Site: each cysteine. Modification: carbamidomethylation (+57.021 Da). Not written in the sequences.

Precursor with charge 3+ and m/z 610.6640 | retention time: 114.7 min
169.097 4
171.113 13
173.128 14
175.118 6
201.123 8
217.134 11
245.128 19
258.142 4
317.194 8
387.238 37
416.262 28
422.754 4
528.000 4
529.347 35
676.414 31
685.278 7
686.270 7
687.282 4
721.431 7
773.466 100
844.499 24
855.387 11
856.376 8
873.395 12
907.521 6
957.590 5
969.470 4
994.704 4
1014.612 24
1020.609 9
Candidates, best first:
#1 GLSDDNTLGIAPFIVAAR (prob. 0.99)
Molecular formula: C81H132N22O26
Precursor mass error: +1.0 ppm
Matched intensity: 92%
Bond coverage: 11 of 17
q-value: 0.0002
Protein's organism: Ramazzottius varieornatus
Precursor neutral mass: 1828.970 Da
Residues whose order the peaks leave open: G1-L2, D4-L8
Peak annotations: y1 +R (175.118), y3 +AA (317.194), y4 +V (416.262), y5 +I (529.347), y6 +F (676.414), y7 +P (773.466), y7^2 (387.238), y8 +A (844.499), y8^2 (422.754), y9 +I (957.590), y10 +G (1014.612), b2 +GL (171.113), b3 +S (258.142), b9 (873.395), b7-H2O (685.278), b7-NH3 (686.270), b9-H2O (855.387), b9-NH3 (856.376), AP internal (169.097), LS-CO internal (173.128), LS internal (201.123), PF-CO internal (217.134), PF internal (245.128)

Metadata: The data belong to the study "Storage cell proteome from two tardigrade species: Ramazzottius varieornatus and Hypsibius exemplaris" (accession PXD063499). Organisms in this study: Ramazzottius varieornatus and Hypsibius exemplaris. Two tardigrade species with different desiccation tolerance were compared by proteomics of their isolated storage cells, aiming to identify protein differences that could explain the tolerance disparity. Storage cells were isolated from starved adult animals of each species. Protease used: trypsin. The mass spectrometer used was Orbitrap Exploris 480, with HCD as the fragmentation method.